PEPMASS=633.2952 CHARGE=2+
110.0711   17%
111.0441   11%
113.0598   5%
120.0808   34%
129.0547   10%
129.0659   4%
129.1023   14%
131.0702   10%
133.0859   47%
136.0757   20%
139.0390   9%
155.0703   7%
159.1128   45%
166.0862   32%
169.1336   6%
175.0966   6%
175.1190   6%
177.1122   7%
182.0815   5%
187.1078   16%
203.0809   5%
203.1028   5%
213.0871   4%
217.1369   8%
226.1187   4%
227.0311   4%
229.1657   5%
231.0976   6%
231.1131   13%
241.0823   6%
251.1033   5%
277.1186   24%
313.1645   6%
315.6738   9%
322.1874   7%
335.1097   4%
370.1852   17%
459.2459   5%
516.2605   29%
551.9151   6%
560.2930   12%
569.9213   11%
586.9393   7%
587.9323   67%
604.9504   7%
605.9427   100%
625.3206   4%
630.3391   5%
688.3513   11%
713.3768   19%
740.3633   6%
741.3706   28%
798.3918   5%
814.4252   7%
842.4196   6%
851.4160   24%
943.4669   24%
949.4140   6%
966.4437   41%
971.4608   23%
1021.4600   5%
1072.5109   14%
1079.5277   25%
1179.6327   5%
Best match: IMRDPQTEEF, probability 0.99
Chemical formula: C54H84N14O19S
Theoretical neutral mass: 1264.5758 Da
Error: +0.0 ppm
Matched intensity: 25%
From protein: 17S U2 SnRNP complex component HTATSF1 (HTATSF1, O43719)
Position in protein: 159-168
Organism: Homo sapiens
Assigned peaks: 120.0808 -> F immonium | 166.0862 -> y1+ | 516.2605 -> b4+ | 741.3706 -> b6+ | 277.1186 -> y2-H2O+ | 943.4669 -> a8+ | 971.4608 -> b8+ | 713.3768 -> a6+ | 217.1369 -> a2+ | 814.4252 -> a7+ | 842.4196 -> b7+ | 1021.4600 -> y8+

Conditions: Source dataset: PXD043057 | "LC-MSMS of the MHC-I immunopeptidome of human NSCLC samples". Sample species: Homo sapiens. Conditions of this sample: material: lung tumor tissue; clinical group: non-small cell lung carcinoma; extract: MHC class I immunoprecipitation (W6/32), eluted peptides. These are peptides measured without any protease digest. Instrument = orbitrap.